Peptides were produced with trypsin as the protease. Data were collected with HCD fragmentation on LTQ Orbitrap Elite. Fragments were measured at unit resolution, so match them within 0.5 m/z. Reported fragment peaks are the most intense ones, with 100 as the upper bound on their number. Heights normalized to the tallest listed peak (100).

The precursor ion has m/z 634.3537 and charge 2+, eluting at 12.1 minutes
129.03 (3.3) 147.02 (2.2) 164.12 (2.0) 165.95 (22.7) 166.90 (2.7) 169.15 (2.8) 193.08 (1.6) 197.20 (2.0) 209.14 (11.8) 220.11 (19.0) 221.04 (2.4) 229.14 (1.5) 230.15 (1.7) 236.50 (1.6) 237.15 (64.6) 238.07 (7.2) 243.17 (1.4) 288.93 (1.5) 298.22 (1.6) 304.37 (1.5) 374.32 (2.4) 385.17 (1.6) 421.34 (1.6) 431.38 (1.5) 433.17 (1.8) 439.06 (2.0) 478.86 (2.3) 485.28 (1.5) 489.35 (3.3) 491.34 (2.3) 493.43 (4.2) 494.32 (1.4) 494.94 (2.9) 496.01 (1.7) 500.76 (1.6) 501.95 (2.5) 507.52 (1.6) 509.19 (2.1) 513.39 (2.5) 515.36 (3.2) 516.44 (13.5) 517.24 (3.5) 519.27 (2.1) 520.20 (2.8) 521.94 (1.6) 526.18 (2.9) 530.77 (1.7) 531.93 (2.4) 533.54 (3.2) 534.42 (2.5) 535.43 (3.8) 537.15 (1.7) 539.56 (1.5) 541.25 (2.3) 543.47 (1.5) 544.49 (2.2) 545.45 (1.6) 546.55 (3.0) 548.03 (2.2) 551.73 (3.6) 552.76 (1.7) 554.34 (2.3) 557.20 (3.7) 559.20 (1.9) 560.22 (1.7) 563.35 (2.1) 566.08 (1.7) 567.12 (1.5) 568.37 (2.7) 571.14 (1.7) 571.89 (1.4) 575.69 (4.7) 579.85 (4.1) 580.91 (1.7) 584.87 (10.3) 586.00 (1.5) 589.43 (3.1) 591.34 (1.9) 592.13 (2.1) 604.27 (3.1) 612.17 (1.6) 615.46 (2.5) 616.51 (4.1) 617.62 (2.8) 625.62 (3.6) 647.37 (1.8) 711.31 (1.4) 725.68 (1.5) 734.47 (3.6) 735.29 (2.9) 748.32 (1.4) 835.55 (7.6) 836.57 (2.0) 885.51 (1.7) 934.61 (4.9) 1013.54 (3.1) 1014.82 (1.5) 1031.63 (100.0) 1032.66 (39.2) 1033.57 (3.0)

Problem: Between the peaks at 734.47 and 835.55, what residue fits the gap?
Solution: The step is 101.08; threonine (T) has residue mass 101.05 and matches it.

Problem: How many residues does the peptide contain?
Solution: Its length is 12 residues.

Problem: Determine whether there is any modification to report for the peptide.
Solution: No.

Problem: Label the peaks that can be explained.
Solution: [(147.02, "y(1)"), (489.35, "y(4)"), (734.47, "y(7)"), (835.55, "y(8)"), (934.61, "y(9)"), (1031.63, "y(10)"), (584.87, "y(11)^2"), (237.15, "b(2)"), (1013.54, "y(10)-18"), (220.11, "b(2)-17"), (209.14, "a(2)"), (516.44, "b(5)-18 or y(10)^2"), (836.57, "y(8) isotope"), (1032.66, "y(10) isotope")]

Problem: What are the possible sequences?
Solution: {"VHPVTSGTQTLK": 0.99}

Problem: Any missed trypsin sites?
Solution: The peptide contains none.